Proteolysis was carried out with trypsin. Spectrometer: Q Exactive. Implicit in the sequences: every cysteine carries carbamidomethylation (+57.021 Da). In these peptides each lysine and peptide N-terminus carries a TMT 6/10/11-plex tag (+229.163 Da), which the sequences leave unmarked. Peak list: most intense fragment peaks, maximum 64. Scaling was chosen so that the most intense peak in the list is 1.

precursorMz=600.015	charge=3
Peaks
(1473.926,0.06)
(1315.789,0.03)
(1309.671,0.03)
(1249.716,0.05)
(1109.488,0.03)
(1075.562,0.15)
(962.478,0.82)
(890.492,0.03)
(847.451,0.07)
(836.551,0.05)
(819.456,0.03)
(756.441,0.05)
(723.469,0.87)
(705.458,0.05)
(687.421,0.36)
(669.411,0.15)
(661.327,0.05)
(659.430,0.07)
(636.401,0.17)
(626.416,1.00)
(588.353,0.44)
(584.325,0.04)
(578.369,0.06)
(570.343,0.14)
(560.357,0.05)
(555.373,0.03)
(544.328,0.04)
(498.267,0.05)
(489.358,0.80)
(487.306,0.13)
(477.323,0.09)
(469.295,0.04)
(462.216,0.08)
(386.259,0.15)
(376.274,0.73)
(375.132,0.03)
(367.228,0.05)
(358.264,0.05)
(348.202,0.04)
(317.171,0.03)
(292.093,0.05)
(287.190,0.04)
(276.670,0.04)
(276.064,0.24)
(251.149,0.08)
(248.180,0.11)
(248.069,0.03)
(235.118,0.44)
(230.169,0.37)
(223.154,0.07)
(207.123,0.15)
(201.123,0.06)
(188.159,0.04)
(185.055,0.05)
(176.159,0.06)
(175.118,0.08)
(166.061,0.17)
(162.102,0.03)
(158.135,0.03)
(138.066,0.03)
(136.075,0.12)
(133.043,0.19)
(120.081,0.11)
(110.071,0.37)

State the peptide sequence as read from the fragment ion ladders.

The precursor ion (m/z 600.015, charge 3+) has a neutral mass of 1797.023 Da.

Take water plus a proton (19.018) as the start and read the y series from the C-terminus:
y1 376.274: +357.256 = K(+229.16)
y2 489.358: +113.084 = L/I
y3 626.416: +137.058 = H
y4 723.469: +97.053 = P
y5 836.551: +113.082 = L/I
What is left from the last y ion to MH+: 961.48 = an unassigned stretch

b ladder, starting at 1.007 for a proton, read from the N-terminus:
b1 287.190: +286.183 = G with the terminal +229.16
b2 386.259: +99.069 = V
b3 487.306: +101.047 = T
b4 588.353: +101.047 = T
b5 687.421: +99.068 = V
b6 847.451: +160.030 = C(+57.02)
b7 962.478: +115.027 = D
b8 1075.562: +113.084 = L/I
b10 1309.671: +234.109 = a gap that fits A + Y, or F + S, or H + P (order open)
From: last b ion; to: whole peptide (MH+ - H2O); difference: 470.35 = a gap that fits K(+229.16) + L/I (order open)

The peptide matched here is GVTTVCDLPHLK; its mass is calculated as 1797.022 Da. Caveat: nothing in these steps tells L from I.

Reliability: 99%
Marked peaks: 110.071 = immonium H | 133.043 = immonium C(cam) | 201.123 = VT internal | 207.123 = PH-CO internal | 223.154 = HL-CO internal | 230.169 = cleaved tag | 235.118 = PH internal | 248.069 = CD-CO internal | 251.149 = HL internal | 276.064 = CD internal | 287.190 = b(1) | 348.202 = LPH internal | 358.264 = a(2) | 375.132 = VCD internal | 376.274 = y(1) | 386.259 = b(2) | 469.295 = b(3)-H2O | 487.306 = b(3) | 489.358 = y(2) | 560.357 = a(4) | 570.343 = b(4)-H2O | 588.353 = b(4) | 626.416 = y(3) | 659.430 = a(5) | 669.411 = b(5)-H2O | 687.421 = b(5) | 705.458 = y(4)-H2O | 723.469 = y(4) | 819.456 = a(6) | 836.551 = y(5) | 847.451 = b(6) | 962.478 = b(7) | 1075.562 = b(8) | 1309.671 = b(10)